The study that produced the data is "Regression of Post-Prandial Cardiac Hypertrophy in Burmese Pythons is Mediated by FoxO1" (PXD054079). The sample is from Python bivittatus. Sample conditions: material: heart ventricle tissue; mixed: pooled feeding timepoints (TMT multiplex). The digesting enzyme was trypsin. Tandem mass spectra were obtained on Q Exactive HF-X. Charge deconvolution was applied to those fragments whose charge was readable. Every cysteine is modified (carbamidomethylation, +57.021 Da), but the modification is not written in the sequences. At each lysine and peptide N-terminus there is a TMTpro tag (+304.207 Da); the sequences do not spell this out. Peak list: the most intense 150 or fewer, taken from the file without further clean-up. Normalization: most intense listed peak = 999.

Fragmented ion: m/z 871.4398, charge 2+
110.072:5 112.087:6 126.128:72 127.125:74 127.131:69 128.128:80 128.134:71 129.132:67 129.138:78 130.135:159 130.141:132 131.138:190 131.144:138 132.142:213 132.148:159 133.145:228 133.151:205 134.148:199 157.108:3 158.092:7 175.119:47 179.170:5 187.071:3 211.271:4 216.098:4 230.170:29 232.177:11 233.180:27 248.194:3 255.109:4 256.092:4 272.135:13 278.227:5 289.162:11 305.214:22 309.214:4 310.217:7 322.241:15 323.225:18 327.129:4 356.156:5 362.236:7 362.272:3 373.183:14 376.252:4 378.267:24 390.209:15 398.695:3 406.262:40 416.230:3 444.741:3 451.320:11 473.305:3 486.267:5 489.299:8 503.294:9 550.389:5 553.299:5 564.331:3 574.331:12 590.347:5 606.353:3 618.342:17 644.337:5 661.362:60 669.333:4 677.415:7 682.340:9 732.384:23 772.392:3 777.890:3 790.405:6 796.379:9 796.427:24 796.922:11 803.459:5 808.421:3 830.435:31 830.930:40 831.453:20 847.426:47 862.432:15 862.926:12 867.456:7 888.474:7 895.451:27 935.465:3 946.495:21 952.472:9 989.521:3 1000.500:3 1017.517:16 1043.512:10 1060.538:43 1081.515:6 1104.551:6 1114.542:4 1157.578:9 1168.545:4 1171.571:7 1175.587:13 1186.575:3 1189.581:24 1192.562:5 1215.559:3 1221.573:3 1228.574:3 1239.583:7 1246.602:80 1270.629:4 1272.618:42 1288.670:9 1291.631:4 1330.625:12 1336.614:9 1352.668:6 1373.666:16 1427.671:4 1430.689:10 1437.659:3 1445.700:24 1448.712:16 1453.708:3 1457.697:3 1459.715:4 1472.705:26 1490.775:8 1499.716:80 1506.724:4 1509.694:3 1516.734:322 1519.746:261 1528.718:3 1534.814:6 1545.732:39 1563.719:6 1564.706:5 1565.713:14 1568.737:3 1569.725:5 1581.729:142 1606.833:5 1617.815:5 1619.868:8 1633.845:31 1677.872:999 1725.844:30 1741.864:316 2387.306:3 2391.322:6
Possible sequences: {"TM[Oxidation]ENVGESALTNR": 0.90}
Mods: oxidation on M2 | Formula: C64[13C]7H121N19[15N]2O27S | Theoretical neutral mass: 1740.8637 Da | Precursor mass error: +0.8 ppm | Share of listed intensity explained: 55% | Bond coverage: 12 of 12 | Species: Python bivittatus
Assigned peaks:
| m/z | ion |
|---|---|
| 1741.86 | parent |
| 133.15 | reporter |
| 132.14 | reporter |
| 133.15 | reporter |
| 134.15 | reporter |
| 131.14 | reporter |
| 132.15 | reporter |
| 130.14 | reporter |
| 131.14 | reporter |
| 130.14 | reporter |
| 128.13 | reporter |
| 129.14 | reporter |
| 127.13 | reporter |
| 126.13 | reporter |
| 128.13 | reporter |
| 127.13 | reporter |
| 129.13 | reporter |
| 661.36 | y(6) |
| 847.43 | y(8) |
| 175.12 | y(1) |
| 1060.54 | y(10) |
| 1272.62 | y(12)-CH4SO |
| 406.26 | b(1) |
| 895.45 | b(5) |
| 1189.58 | y(11) |
| 378.27 | a(1) |
| 732.38 | b(4)-CH4SO |
| 305.21 | intact tag |
| 946.50 | y(9) |
| 831.45 | b(5)-CH4SO |
| 618.34 | b(3)-CH4SO |
| 1017.52 | b(7)-CH4SO |
| 862.43 | parent-H2O^2+ |
| 390.21 | y(3) |
| 373.18 | y(3)-NH3 |
| 272.14 | y(2)-NH3 |
| 1175.59 | b(9)-CH4SO |
| 862.93 | parent-H2O^2+ iso1 |
| 574.33 | y(5) |
| 289.16 | y(2) |
| 1043.51 | y(10)-NH3 |
| 796.38 | b(4) |
| 952.47 | b(6) |
| 1288.67 | b(10)-CH4SO |
| 503.29 | y(4) |
| 682.34 | b(3) |
| 1336.61 | y(12) |
| 489.30 | b(2)-CH4SO |
| 1239.58 | b(9) |
| 158.09 | y(1)-NH3 |
| 867.46 | a(5) |
| 888.47 | b(6)-CH4SO |
| 1171.57 | y(11)-H2O |
| 112.09 | immonium R-NH3 |
| 1081.52 | b(7) |
| 1104.55 | b(8)-CH4SO |
| 790.41 | y(7) |
| 1352.67 | b(10) |
| 644.34 | y(6)-NH3 |
| 486.27 | y(4)-NH3 |
| 553.30 | b(2) |
| 1168.55 | b(8) |
| 1221.57 | b(9)-H2O |
| 157.11 | y(1)-H2O |
| 772.39 | y(7)-H2O |
| 1453.71 | b(11) |